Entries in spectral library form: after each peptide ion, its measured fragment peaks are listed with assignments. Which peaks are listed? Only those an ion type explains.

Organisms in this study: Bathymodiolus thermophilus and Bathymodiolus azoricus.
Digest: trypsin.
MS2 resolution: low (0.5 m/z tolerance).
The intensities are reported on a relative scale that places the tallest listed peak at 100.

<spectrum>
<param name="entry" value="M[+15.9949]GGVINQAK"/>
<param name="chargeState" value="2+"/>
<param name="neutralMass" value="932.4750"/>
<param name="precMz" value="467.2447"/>
<ms2>
<p mz="205.15" intensity="23" ion="b2"/>
<p mz="218.18" intensity="7" ion="y2"/>
<p mz="262.08" intensity="11" ion="b3"/>
<p mz="346.39" intensity="8" ion="y3"/>
<p mz="361.37" intensity="31" ion="b4"/>
<p mz="446.38" intensity="13" ion="a5"/>
<p mz="458.11" intensity="50" ion="parent-H2O++"/>
<p mz="460.47" intensity="80" ion="y4"/>
<p mz="461.55" intensity="12" ion="y4 13C"/>
<p mz="573.44" intensity="100" ion="y5"/>
<p mz="574.33" intensity="19" ion="y5 13C"/>
<p mz="588.36" intensity="5" ion="b6"/>
<p mz="672.54" intensity="20" ion="y6"/>
<p mz="673.56" intensity="5" ion="y6 13C"/>
<p mz="716.43" intensity="6" ion="b7"/>
<p mz="729.65" intensity="9" ion="y7"/>
<p mz="770.53" intensity="4" ion="b8-NH3"/>
<p mz="787.59" intensity="7" ion="b8"/>
<p mz="788.70" intensity="4" ion="b8 13C"/>
</ms2>
</spectrum>
Reliability: 0.99

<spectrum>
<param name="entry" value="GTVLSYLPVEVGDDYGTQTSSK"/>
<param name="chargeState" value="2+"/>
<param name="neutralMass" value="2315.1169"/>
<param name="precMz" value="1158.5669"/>
<ms2>
<p mz="422.41" intensity="2" ion="y4"/>
<p mz="550.36" intensity="3" ion="y5"/>
<p mz="593.41" intensity="2" ion="a6"/>
<p mz="603.45" intensity="10" ion="b6-H2O"/>
<p mz="604.52" intensity="3" ion="b6-H2O 13C"/>
<p mz="621.34" intensity="3" ion="b6"/>
<p mz="651.40" intensity="2" ion="y6"/>
<p mz="716.52" intensity="20" ion="b7-H2O"/>
<p mz="717.53" intensity="7" ion="b7-H2O 13C"/>
<p mz="734.53" intensity="10" ion="b7"/>
<p mz="871.52" intensity="4" ion="y8"/>
<p mz="872.51" intensity="2" ion="y8 13C"/>
<p mz="930.62" intensity="10" ion="b9"/>
<p mz="986.45" intensity="5" ion="y9"/>
<p mz="1059.70" intensity="2" ion="b10"/>
<p mz="1101.58" intensity="5" ion="y10"/>
<p mz="1140.68" intensity="13" ion="b11-H2O"/>
<p mz="1257.66" intensity="14" ion="y12"/>
<p mz="1258.71" intensity="13" ion="y12 13C"/>
<p mz="1386.73" intensity="16" ion="y13"/>
<p mz="1387.76" intensity="8" ion="y13 13C"/>
<p mz="1485.71" intensity="2" ion="y14"/>
<p mz="1486.72" intensity="2" ion="y14 13C"/>
<p mz="1564.79" intensity="10" ion="y15-H2O"/>
<p mz="1565.91" intensity="10" ion="y15-H2O 13C"/>
<p mz="1582.79" intensity="100" ion="y15"/>
<p mz="1583.78" intensity="94" ion="y15 13C"/>
<p mz="1695.87" intensity="14" ion="y16"/>
<p mz="1696.97" intensity="18" ion="y16 13C"/>
<p mz="1858.99" intensity="6" ion="y17"/>
<p mz="1860.05" intensity="3" ion="y17 13C"/>
<p mz="1895.09" intensity="5" ion="b18"/>
<p mz="1945.95" intensity="5" ion="y18"/>
</ms2>
</spectrum>
Reliability: 0.99

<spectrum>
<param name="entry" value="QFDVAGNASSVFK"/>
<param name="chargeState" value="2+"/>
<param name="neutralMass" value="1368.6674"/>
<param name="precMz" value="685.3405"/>
<ms2>
<p mz="294.26" intensity="3" ion="y2"/>
<p mz="374.29" intensity="5" ion="b3-NH3"/>
<p mz="391.26" intensity="3" ion="b3"/>
<p mz="472.35" intensity="4" ion="b4-H2O"/>
<p mz="473.32" intensity="13" ion="b4-NH3"/>
<p mz="480.37" intensity="4" ion="y4"/>
<p mz="490.19" intensity="8" ion="b4"/>
<p mz="543.25" intensity="2" ion="b5-H2O"/>
<p mz="544.23" intensity="11" ion="b5-NH3"/>
<p mz="545.26" intensity="3" ion="b5-NH3 13C"/>
<p mz="561.25" intensity="4" ion="b5"/>
<p mz="567.38" intensity="12" ion="y5"/>
<p mz="620.36" intensity="3" ion="y6-H2O"/>
<p mz="638.48" intensity="5" ion="y6"/>
<p mz="676.33" intensity="100" ion="parent-H2O++"/>
<p mz="752.45" intensity="7" ion="y7"/>
<p mz="786.37" intensity="4" ion="b8-NH3"/>
<p mz="809.42" intensity="37" ion="y8"/>
<p mz="810.49" intensity="17" ion="y8 13C"/>
<p mz="863.50" intensity="4" ion="y9-NH3"/>
<p mz="873.36" intensity="5" ion="b9-NH3"/>
<p mz="874.38" intensity="2" ion="b9-NH3 13C"/>
<p mz="880.45" intensity="25" ion="y9"/>
<p mz="979.53" intensity="5" ion="y10"/>
<p mz="1077.53" intensity="2" ion="y11-NH3"/>
<p mz="1094.58" intensity="14" ion="y11"/>
<p mz="1095.50" intensity="7" ion="y11 13C"/>
</ms2>
</spectrum>
Reliability: 0.99

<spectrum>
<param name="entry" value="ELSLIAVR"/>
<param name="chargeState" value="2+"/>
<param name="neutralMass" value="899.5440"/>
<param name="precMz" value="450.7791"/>
<ms2>
<p mz="157.20" intensity="3" ion="y1-H2O"/>
<p mz="175.21" intensity="18" ion="y1"/>
<p mz="243.27" intensity="5" ion="b2"/>
<p mz="274.35" intensity="16" ion="y2"/>
<p mz="312.29" intensity="9" ion="b3-H2O"/>
<p mz="329.83" intensity="8" ion="y6++"/>
<p mz="345.32" intensity="100" ion="y3"/>
<p mz="425.40" intensity="28" ion="b4-H2O"/>
<p mz="426.33" intensity="8" ion="b4-H2O 13C"/>
<p mz="441.64" intensity="58" ion="parent-H2O++"/>
<p mz="458.47" intensity="32" ion="y4"/>
<p mz="459.41" intensity="12" ion="y4 13C"/>
<p mz="538.35" intensity="87" ion="b5-H2O"/>
<p mz="539.43" intensity="16" ion="b5-H2O 13C"/>
<p mz="556.38" intensity="6" ion="b5"/>
<p mz="571.53" intensity="3" ion="y5"/>
<p mz="627.43" intensity="7" ion="b6"/>
<p mz="658.55" intensity="25" ion="y6"/>
<p mz="659.57" intensity="5" ion="y6 13C"/>
<p mz="708.48" intensity="13" ion="b7-H2O"/>
</ms2>
</spectrum>
Reliability: 0.99